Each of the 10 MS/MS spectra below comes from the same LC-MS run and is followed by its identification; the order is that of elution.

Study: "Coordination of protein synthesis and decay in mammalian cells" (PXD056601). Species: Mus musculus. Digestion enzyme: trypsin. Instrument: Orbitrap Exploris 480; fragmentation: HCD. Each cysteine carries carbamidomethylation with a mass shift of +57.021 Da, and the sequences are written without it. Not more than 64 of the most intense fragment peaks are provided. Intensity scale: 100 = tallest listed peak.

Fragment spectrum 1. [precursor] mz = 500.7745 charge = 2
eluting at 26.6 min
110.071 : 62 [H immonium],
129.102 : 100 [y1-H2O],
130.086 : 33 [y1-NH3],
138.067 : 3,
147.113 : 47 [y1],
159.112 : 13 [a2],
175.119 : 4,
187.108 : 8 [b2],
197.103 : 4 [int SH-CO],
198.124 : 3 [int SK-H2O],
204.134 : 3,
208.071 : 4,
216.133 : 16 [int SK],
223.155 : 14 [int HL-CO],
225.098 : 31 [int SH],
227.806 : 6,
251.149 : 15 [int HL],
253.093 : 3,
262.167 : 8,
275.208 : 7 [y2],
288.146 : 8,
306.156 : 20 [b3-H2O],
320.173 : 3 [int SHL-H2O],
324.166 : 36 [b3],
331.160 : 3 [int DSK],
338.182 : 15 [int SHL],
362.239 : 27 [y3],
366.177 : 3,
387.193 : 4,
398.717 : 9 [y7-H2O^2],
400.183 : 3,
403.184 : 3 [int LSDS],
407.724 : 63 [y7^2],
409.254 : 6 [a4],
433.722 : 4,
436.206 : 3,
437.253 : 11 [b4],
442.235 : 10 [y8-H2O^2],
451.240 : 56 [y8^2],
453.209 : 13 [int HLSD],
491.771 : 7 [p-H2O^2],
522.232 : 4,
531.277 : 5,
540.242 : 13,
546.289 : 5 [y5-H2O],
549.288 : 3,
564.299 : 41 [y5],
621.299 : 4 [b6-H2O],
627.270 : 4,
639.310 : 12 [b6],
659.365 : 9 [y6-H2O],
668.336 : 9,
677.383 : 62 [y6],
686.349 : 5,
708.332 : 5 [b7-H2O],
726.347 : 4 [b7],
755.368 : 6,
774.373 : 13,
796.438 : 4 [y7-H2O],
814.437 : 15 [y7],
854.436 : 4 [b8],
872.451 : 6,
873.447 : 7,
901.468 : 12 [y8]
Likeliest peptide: VSHLSDSKK
Match probability: 99%
Other contenders: none
Modifications: none; Formula: C42H73N13O15; Monoisotopic mass: 999.5349 Da; Stretches of unproven order: S5-D6

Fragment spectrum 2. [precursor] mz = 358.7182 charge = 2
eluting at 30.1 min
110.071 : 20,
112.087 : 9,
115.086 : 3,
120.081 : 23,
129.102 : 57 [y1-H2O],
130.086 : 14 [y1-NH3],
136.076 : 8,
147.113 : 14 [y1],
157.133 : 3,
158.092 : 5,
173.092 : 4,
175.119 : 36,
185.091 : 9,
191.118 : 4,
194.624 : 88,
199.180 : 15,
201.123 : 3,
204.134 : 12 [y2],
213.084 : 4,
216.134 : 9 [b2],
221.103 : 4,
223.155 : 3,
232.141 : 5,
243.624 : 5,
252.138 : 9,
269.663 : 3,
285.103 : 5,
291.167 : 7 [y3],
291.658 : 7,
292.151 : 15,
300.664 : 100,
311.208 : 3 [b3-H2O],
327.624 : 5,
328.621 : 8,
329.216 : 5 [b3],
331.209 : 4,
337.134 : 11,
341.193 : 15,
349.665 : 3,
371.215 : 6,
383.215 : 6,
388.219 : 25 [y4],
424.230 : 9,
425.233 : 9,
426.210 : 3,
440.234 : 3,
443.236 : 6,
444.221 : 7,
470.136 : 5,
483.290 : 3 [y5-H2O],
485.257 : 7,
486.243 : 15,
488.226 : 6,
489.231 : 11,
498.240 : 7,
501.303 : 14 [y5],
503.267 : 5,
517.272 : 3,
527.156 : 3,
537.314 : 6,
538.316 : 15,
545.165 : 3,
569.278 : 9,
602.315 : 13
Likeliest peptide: SKLPSGK
Match probability: 90%
Other contenders: none
Modifications: none; Formula: C31H57N9O10; Monoisotopic mass: 715.4228 Da; Stretches of unproven order: S1-K2

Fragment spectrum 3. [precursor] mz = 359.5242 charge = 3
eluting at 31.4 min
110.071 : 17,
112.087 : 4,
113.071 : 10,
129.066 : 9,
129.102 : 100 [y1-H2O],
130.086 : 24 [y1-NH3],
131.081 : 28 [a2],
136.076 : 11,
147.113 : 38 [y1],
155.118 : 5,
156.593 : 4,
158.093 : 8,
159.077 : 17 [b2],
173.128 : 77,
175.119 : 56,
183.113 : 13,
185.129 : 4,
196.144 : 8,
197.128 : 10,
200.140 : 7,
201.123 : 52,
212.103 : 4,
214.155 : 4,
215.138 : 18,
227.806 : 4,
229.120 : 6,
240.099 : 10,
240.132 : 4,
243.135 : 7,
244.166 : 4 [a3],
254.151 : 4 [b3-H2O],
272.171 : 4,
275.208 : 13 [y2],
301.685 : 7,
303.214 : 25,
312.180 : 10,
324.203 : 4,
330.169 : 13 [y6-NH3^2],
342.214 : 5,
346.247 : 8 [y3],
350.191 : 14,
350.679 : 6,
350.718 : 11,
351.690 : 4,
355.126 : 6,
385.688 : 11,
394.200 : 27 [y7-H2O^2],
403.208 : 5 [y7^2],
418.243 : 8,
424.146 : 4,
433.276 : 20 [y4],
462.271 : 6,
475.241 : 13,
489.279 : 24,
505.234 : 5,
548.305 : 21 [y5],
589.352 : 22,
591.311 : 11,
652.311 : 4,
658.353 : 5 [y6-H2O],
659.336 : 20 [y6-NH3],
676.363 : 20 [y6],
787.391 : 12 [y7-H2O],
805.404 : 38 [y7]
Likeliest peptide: ASLEQDSAKK
Match probability: 99%
Other contenders: none
Modifications: none; Formula: C44H77N13O18; Monoisotopic mass: 1075.5510 Da; Stretches of unproven order: A1-S2

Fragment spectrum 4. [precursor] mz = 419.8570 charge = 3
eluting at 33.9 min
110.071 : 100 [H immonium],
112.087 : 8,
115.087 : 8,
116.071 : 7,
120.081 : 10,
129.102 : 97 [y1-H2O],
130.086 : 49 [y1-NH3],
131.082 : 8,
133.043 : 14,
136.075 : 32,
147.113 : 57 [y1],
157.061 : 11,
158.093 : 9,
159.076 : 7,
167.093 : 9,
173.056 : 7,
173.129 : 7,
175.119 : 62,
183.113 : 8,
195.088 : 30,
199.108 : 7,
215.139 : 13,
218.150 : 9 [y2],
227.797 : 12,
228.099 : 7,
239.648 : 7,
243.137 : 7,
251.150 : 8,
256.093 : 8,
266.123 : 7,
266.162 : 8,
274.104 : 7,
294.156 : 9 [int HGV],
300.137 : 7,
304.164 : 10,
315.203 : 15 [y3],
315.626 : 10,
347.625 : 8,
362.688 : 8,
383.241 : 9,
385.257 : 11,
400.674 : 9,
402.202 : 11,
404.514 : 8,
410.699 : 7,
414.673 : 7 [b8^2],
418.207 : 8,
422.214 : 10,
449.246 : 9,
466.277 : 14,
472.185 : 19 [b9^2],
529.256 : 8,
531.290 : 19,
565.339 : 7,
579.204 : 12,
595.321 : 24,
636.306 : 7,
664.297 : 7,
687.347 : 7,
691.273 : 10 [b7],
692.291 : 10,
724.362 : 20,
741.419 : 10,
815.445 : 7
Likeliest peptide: (-17.03)-QDNHGVGHDPAK
Match probability: 90%
Other contenders: none
Modifications: cyclisation to pyroglutamate on the N-terminus; Formula: C52H76N18O19; Monoisotopic mass: 1256.5534 Da; Stretches of unproven order: Q1-G7

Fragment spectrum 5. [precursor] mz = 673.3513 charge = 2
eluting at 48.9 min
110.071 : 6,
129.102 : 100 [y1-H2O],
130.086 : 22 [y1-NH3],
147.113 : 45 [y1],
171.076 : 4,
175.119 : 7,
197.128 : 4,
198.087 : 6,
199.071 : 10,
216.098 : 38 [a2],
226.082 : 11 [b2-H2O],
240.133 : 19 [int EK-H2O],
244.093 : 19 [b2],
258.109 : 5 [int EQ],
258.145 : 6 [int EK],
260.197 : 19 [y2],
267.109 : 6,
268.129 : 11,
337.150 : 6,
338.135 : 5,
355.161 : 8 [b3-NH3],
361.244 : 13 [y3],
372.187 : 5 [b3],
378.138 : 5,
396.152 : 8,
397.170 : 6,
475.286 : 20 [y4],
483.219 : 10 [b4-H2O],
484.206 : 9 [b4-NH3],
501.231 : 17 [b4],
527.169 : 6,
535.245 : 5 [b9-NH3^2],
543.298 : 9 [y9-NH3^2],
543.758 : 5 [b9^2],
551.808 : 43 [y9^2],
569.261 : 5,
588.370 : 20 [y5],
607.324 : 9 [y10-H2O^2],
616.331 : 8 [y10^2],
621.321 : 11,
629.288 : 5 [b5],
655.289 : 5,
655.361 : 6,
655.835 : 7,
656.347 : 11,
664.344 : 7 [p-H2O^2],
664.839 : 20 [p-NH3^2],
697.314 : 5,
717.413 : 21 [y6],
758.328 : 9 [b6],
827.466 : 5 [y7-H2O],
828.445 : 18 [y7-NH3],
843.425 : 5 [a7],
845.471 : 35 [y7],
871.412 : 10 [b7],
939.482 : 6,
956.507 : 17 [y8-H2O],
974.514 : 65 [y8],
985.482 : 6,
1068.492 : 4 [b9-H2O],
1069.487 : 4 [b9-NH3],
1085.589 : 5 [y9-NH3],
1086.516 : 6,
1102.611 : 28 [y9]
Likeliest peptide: NEKEQELNTLK
Match probability: 99%
Other contenders: none
Modifications: none; Formula: C56H96N16O22; Monoisotopic mass: 1344.6885 Da; Stretches of unproven order: none

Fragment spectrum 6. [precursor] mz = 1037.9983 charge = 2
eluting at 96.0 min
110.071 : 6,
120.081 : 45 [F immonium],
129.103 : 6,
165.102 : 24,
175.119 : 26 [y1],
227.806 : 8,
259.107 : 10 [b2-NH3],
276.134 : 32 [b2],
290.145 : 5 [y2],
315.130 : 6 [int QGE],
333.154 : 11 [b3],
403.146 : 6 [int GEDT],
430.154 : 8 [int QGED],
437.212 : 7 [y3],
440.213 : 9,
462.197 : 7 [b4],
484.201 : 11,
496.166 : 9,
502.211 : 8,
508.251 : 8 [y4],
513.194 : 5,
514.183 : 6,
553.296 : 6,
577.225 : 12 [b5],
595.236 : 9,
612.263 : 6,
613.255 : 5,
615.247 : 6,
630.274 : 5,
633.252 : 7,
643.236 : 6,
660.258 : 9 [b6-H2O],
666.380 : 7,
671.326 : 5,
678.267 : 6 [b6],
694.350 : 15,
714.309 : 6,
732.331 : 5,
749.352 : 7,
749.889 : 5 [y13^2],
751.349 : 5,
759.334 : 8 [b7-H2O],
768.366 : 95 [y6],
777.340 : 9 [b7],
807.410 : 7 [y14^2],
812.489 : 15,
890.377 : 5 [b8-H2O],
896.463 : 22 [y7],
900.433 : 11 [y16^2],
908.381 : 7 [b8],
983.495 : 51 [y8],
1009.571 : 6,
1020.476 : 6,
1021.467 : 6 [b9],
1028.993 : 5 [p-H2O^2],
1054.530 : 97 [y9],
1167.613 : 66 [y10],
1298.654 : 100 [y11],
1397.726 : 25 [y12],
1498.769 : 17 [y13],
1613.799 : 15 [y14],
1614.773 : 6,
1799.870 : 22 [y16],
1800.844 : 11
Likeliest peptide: FQGEDTVMIASKPYAFDR
Match probability: 99%
Other contenders: none
Modifications: none; Formula: C93H139N23O29S; Monoisotopic mass: 2073.9830 Da; Stretches of unproven order: F1-Q2, P13-Y14

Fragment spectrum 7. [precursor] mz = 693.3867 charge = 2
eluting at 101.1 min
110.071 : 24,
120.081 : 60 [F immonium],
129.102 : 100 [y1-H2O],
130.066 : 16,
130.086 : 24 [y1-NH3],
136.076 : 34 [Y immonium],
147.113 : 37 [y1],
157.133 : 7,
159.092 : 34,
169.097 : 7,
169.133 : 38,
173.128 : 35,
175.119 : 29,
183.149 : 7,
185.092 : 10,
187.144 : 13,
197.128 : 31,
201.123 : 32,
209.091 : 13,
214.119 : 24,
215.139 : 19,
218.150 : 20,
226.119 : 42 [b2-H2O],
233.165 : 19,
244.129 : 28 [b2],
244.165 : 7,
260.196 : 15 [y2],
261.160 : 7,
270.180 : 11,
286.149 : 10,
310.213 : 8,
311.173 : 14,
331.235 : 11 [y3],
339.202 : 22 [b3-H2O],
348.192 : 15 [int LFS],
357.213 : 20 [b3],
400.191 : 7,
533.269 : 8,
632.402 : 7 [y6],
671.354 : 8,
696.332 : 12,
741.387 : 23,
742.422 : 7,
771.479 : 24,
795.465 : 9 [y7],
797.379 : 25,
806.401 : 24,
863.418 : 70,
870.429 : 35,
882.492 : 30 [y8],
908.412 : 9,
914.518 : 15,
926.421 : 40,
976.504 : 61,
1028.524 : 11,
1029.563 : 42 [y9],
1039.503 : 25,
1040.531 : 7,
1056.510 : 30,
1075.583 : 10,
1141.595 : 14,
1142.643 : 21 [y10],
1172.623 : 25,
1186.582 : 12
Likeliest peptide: DKLFSYTSIALK
Match probability: 99%
Other contenders: none
Modifications: none; Formula: C65H104N14O19; Monoisotopic mass: 1384.7602 Da; Stretches of unproven order: D1-K2, T7-I9
Probable co-eluting peptide: VNPVLGPQMFQR [z=2] - 175.12: y1 | 214.12: b2 | 311.17: b3 | 806.40: y6 | 863.42: y7 | 976.50: y8 | 1172.62: y10

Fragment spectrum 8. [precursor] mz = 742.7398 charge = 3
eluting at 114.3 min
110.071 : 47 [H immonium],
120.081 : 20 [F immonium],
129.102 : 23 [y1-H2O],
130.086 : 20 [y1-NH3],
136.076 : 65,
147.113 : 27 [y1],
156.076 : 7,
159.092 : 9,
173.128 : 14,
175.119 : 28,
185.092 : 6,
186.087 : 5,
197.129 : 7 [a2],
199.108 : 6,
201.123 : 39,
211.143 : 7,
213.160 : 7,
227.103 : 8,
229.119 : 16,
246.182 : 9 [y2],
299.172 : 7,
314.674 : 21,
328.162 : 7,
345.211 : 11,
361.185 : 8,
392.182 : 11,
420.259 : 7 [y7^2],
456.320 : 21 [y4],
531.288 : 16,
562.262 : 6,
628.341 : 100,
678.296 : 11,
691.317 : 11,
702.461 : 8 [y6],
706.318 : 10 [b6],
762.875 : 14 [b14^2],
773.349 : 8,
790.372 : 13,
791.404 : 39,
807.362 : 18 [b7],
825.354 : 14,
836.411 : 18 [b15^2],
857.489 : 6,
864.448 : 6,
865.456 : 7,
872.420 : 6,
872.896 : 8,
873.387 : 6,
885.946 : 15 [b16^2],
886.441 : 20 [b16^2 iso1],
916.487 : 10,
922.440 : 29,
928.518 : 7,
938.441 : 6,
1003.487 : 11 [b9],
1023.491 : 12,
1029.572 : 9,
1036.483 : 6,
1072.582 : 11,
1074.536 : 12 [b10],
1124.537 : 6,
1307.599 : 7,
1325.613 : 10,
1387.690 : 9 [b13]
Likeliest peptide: (-17.03)-QISQEHTPVALEAHFVPLVK
Match probability: 90%
Other contenders: none
Modifications: cyclisation to pyroglutamate on the N-terminus; Formula: C103H160N26O29; Monoisotopic mass: 2225.1845 Da; Stretches of unproven order: Q1-H6, P8-V9, L11-A13, P17-L18
Probable co-eluting peptide: DLYANNVLSGGTTMYPGIADR [z=3] - 175.12: y1 | 229.12: b2 | 361.19: y3 | 392.18: b3 | 531.29: y5 | 628.34: y6 | 790.37: b7 | 791.40: y7 | 1023.49: y9 | 1124.54: y10 | 1325.61: y13

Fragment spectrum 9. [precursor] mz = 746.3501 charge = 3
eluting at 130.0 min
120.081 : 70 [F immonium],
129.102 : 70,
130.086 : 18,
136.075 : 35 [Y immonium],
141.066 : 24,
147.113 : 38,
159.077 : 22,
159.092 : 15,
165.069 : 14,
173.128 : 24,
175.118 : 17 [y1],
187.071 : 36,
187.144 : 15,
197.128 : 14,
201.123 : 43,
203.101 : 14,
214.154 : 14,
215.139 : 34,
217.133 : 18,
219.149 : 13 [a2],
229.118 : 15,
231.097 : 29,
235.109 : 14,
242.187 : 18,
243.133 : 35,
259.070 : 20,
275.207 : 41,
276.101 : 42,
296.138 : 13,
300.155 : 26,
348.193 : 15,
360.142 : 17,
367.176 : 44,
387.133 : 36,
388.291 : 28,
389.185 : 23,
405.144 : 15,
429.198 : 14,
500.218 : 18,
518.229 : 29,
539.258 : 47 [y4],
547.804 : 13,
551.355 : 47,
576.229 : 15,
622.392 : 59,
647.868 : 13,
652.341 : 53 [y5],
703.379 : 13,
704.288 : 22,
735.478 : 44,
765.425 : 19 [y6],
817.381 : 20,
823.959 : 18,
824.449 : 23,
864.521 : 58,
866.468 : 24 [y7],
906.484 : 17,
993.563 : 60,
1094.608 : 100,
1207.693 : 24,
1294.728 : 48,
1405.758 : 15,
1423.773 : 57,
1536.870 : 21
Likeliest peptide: VFDFELSSEDMATLLSYNR
Match probability: 90%
Other contenders: none
Modifications: none; Formula: C99H149N23O34S; Monoisotopic mass: 2236.0358 Da; Stretches of unproven order: V1-A12, S16-N18

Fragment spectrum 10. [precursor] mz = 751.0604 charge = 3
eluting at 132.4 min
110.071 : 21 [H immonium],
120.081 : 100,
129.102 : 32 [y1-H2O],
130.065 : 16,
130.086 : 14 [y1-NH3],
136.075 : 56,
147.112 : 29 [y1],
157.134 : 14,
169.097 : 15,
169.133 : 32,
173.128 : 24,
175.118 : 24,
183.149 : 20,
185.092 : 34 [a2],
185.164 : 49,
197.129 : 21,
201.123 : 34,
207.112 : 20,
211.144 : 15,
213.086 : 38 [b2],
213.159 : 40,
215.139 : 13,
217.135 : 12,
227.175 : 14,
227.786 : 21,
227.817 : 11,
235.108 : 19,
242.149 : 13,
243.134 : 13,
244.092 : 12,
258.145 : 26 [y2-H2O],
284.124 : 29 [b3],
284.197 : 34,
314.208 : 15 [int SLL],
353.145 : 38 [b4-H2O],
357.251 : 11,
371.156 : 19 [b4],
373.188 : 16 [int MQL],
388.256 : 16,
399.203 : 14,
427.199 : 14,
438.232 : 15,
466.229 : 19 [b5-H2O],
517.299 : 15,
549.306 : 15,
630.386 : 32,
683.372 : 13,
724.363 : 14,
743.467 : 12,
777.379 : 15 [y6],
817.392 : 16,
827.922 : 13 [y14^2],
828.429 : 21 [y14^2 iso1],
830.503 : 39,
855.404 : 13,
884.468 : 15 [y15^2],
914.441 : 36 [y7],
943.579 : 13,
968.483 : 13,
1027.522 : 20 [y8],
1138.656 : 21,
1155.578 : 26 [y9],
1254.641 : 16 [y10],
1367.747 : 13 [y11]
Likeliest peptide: DPASLLASELVQLHMQLEEK
Match probability: 99%
Other contenders: none
Modifications: none; Formula: C98H163N25O33S; Monoisotopic mass: 2250.1566 Da; Stretches of unproven order: D1-P2, A7-E9, M15-E19